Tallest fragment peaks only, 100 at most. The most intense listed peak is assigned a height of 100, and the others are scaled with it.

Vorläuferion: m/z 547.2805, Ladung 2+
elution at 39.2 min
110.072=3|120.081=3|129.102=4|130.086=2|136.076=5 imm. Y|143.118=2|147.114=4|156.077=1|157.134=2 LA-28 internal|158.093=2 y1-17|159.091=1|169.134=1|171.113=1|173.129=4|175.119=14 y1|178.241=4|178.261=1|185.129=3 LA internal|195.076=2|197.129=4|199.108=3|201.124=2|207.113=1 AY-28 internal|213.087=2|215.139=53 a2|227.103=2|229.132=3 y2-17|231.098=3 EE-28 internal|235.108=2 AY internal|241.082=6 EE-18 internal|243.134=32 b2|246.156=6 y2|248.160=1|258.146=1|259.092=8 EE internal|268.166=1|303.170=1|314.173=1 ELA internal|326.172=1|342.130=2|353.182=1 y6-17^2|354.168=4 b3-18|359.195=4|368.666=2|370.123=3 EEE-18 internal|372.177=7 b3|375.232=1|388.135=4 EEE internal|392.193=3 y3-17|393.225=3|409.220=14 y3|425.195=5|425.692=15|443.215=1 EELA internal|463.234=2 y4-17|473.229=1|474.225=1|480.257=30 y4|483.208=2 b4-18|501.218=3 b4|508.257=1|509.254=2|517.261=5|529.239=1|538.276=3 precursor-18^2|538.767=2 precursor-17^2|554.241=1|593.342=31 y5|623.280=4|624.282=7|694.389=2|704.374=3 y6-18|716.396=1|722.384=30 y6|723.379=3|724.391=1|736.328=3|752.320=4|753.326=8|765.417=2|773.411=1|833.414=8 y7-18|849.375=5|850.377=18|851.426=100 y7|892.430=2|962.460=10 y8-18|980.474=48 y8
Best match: IEEELAYAR - near certain, 99%
Formula: C48H76N12O17
Share of listed intensity explained: 74%
Backbone bonds with an ion: 8 of 8
Order not shown by the fragments: none
Probably co-isolated: LEPEDDFAR [z=2] - y3 393.225, y5 623.280, y6 752.320, y7 849.375

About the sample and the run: organism=Moorella thermoacetica ATCC 39073. Proteomics of the Moorella thermoacetica-CdS photosynthetic biohybrid system, aiming to clarify electron transport, CO2 fixation and energy production. Sample conditions: strain: ATCC 39073. Protein cleavage by trypsin. Mass spectrometer: Orbitrap Fusion Lumos. Fragmentation method: HCD.